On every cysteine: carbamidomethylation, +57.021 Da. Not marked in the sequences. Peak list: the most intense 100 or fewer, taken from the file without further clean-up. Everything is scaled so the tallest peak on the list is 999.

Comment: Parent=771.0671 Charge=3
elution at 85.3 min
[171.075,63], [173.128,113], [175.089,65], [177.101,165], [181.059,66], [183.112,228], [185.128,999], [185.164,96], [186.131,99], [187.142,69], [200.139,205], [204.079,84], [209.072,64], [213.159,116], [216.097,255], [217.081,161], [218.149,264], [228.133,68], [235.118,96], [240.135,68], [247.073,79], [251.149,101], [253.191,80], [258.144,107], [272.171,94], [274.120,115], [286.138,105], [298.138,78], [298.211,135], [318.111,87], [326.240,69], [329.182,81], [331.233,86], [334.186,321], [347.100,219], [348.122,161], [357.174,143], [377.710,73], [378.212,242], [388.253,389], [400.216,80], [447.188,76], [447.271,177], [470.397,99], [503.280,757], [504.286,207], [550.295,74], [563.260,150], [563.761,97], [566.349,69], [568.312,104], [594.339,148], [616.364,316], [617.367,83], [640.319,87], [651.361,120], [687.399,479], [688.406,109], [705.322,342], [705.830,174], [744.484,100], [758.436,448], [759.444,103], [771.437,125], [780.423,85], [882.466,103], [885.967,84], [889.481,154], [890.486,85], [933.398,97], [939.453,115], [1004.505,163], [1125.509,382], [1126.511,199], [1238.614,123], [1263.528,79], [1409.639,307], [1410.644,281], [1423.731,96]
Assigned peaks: 218.15 y2 | 331.23 y3 | 388.25 y4 | 503.28 y5 | 616.36 y6 | 687.40 y7 | 758.44 y8 | 889.48 y9 | 1004.51 y10 | 185.13 b2 | 298.21 b3 | 200.14 y2-H2O | 274.12 int MAA | 286.14 int IN(deam)G | 318.11 int ADM | 334.19 int PVH | 347.10 int CAD | 357.17 int AIN(deam)G | 447.27 int IPVH | 594.34 int PVHLF | 651.36 int PVHLFG | 186.13 b2 isotope | 504.29 y5 isotope | 617.37 y6 isotope | 688.41 y7 isotope | 759.44 y8 isotope | 890.49 y9 isotope
Likeliest peptide: AIIPVHLFGQCADMAAIN(deam)GIAK
Chance of being right: 99%
Mods: deamidation on N18; Calculated monoisotopic mass: 2310.1864 Da; Cleavages seen: 11 of 21; Taxon: Nitrospira moscoviensis; Neutral mass: 2310.179 Da

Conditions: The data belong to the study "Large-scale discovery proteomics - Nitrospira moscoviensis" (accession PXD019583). Derived from Nitrospira moscoviensis. Experimental condition: run type: fraction series; strain: M-1; genome: NZ_CP011801.1; material: cells; medium: NOB mineral salts medium with nitrite; setting: membrane bioreactor, steady state; extract: soluble protein fraction, high pH reversed-phase fractionated; fraction: high pH fraction 7. Proteolytic enzyme: trypsin. Instrument for these spectra: Q Exactive.